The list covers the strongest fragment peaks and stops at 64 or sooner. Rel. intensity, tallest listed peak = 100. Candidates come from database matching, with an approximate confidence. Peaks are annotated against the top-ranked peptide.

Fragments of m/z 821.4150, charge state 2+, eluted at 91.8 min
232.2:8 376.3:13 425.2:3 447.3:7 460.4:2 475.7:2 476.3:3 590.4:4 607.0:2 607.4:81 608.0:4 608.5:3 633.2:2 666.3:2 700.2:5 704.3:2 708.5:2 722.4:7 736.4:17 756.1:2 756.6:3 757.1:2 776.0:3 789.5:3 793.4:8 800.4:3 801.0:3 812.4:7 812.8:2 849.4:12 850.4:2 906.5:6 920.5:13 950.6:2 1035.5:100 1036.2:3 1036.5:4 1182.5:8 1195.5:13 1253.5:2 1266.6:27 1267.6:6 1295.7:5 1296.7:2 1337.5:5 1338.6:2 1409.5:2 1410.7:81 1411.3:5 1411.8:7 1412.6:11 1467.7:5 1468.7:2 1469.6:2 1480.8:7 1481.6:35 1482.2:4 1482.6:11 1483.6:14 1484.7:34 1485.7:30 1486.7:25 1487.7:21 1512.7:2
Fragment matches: 232.2 = y(2) +GR; 460.4 = y(4) +LD; 722.4 = y(6) +DF; 793.4 = y(7) +A; 906.5 = y(8) +I; 1035.5 = y(9) +E; 1195.5 = y(10) +C[Carbamidomethyl]; 1266.6 = y(11) +A; 376.3 = b(1) +[TMTpro]-A; 447.3 = b(2) +A; 736.4 = b(4) +C[Carbamidomethyl]E; 849.4 = b(5) +I; 920.5 = b(6) +A; 1182.5 = b(8) +DF; 1295.7 = b(9) +L; 1410.7 = b(10) +D; 1467.7 = b(11) +G; 704.3 = y(6)-H2O; 708.5 = a(4); 607.4 = y(5) or b(3); 812.4 = parent-H2O^2; 850.4 = b(5) isotope; 1267.6 = y(11) isotope; 1296.7 = b(9) isotope; 1468.7 = b(11) isotope
Peptide: [TMTpro]-AAC[Carbamidomethyl]EIADFLDGR
Est. probability: 99%
Alternative assignments: none in contention
Modified residues: a TMTpro tag on the N-terminus and carbamidomethylation on C3 | Molecular formula: C64[13C]7H113N17[15N]2O23S | Error: +0.1 ppm | Explained intensity: 61% | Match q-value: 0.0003 | Protein match: Pyruvate kinase (KY5_5549c, A0A291QGB3) | Taxon: Streptomyces formicae | Order not fixed by the main ion series: D7-F8

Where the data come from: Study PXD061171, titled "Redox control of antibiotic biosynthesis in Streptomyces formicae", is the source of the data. The sample derives from Streptomyces formicae. Sample conditions: material: whole-cell biomass; medium: SFM agar; time: 5 days growth. Protein cleavage by trypsin. Note that the data were acquired on Orbitrap Eclipse with CID fragmentation. Fragments were measured at unit resolution, so match them within 0.5 m/z.